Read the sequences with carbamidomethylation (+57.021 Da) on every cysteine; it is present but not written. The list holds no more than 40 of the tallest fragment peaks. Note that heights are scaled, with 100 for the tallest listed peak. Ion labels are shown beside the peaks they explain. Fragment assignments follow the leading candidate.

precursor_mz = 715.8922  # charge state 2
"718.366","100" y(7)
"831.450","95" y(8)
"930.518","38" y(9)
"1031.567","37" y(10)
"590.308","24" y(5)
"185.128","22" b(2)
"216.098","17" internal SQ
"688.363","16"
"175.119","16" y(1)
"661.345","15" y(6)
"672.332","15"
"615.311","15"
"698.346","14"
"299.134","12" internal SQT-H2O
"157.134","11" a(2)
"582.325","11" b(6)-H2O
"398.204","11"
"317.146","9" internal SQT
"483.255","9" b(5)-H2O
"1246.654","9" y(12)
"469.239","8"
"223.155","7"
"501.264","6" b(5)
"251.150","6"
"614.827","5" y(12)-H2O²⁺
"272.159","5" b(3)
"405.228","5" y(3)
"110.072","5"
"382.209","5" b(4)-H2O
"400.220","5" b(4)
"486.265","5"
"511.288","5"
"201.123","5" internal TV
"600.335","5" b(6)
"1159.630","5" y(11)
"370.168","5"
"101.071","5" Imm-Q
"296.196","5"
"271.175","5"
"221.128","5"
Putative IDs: {"LASQTVLGAGQMVR": "99%"}
Formula: C60H107N19O19S | Mass error: -0.9 ppm | Matched intensity: 79% | Backbone bonds with an ion: 10 of 13 | Source protein: Pyrroline-5-carboxylate reductase (PSYICH_LOCUS8527, A0A9P0GCL4) | Species: Psylliodes chrysocephalus | Precursor neutral mass: 1429.770 Da

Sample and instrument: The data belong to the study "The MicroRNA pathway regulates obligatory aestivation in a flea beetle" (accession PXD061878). This one is from Psylliodes chrysocephalus. Sample conditions: material: whole body, adult females (pool of 4). Digestion of the proteins employed trypsin. Spectra were acquired by HCD fragmentation; the instrument was Q Exactive.